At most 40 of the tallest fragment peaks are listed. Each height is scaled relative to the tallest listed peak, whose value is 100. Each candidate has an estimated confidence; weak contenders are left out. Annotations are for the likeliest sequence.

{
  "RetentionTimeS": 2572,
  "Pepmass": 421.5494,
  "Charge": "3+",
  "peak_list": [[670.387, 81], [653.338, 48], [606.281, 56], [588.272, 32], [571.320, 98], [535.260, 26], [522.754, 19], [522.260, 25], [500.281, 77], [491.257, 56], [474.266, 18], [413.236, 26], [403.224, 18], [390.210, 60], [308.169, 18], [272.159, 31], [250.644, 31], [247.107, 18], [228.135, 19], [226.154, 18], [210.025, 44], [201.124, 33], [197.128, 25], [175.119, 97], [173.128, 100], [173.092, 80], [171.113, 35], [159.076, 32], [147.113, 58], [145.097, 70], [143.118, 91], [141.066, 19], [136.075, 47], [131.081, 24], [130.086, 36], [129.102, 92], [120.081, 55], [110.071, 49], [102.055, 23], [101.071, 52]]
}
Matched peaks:
* 175.119 = y1 +R
* 390.210 = y3 +SQ
* 491.257 = y4 +T
* 606.281 = y5 +D
* 159.076 = b2 +GT
* 588.272 = y5-H2O
* 141.066 = b2-H2O
* 131.081 = a2
* 101.071 = imm(Q)
ID: GTVQTGLDTSQR
Estimated probability: 90%
Other possibilities: none
PTMs: none
Elemental formula: C50H87N17O21
Precursor error: +0.1 ppm
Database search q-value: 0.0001
Taxon: Mus musculus
Neutral mass: 1261.626 Da
Likely also present: TAVAPLDR (2+, m/z 421.74): b2 173.092, b3 272.159, y4 500.281, y5 571.320, y6 670.387

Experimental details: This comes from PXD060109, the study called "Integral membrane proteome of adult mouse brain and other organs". The sample analysed here came from Mus musculus. Digestion enzyme: trypsin.